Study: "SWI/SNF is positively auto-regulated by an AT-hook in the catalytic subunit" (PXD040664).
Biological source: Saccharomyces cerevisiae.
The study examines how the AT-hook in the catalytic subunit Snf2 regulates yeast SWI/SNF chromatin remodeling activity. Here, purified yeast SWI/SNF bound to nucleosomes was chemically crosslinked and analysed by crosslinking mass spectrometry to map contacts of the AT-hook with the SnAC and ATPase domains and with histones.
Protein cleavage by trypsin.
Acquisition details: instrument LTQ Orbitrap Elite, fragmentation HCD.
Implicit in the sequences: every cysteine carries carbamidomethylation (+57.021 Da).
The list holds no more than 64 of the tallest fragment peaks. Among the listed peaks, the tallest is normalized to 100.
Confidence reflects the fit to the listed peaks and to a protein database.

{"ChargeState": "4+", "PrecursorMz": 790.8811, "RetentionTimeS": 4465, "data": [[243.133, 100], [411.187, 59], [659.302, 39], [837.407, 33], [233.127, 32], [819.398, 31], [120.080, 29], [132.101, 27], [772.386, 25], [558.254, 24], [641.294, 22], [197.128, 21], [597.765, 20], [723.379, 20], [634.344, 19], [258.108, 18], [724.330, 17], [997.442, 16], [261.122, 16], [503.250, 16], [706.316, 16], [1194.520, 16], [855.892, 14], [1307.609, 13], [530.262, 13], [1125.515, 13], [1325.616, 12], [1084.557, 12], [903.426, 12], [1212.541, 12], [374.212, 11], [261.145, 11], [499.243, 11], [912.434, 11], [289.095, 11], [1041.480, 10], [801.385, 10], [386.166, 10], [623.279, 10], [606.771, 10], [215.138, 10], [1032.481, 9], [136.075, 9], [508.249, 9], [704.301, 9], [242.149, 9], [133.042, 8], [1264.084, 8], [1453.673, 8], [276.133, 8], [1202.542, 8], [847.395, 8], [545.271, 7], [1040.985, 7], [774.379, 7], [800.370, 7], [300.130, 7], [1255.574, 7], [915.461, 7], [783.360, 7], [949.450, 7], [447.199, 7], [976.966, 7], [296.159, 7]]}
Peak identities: 132.101 [y1+] | 261.145 [y2+] | 634.344 [y5+] | 258.108 [b2+] | 508.249 [b4+] | 623.279 [b5+] | 724.330 [b6+] | 837.407 [b7+] | 997.442 [b8+] | 1212.541 [b10+] | 606.771 [b10++] | 1325.616 [b11+] | 1453.673 [b12+] | 855.892 [b14++] | 912.434 [b15++] | 1040.985 [b17++] | 1264.084 [b21++] | 243.133 [y2-H2O+] | 915.461 [y8-H2O+] | 706.316 [b6-H2O+] | 819.398 [b7-H2O+] | 1194.520 [b10-H2O+] | 597.765 [b10-H2O++] | 1307.609 [b11-H2O+] | 903.426 [b15-H2O++] | 1032.481 [b17-NH3++] | 1255.574 [b21-NH3++] | 197.128 [int(TI-H2O)] | 215.138 [int(TI)] | 233.127 [int(PY-CO)] | 242.149 [int(IQ)] | 261.122 [int(PY)] | 276.133 [int(FQ)] | 289.095 [int(CQ)] | 300.130 [int(QGN)] | 386.166 [int(QEQ)] | 447.199 [int(FQGN)] | 503.250 [int(PYIE)] | 120.080 [Imm-F] | 133.042 [Imm-C(cam)] | 136.075 [Imm-Y] | 1041.480 [b17++ M+1]
Best hit: EQHIDTICQSIQEQIQEFQGNPYIEL (0.99)
PTMs: only the fixed ones; Formula: C137H210N36O48S; Backbone bonds with an ion: 15 of 25; Protein: SWI/SNF chromatin-remodeling complex subunit SNF5 (SNF5, P18480); Location: 507-532; Protein's organism: Saccharomyces cerevisiae; Specificity: one end was not made by the enzyme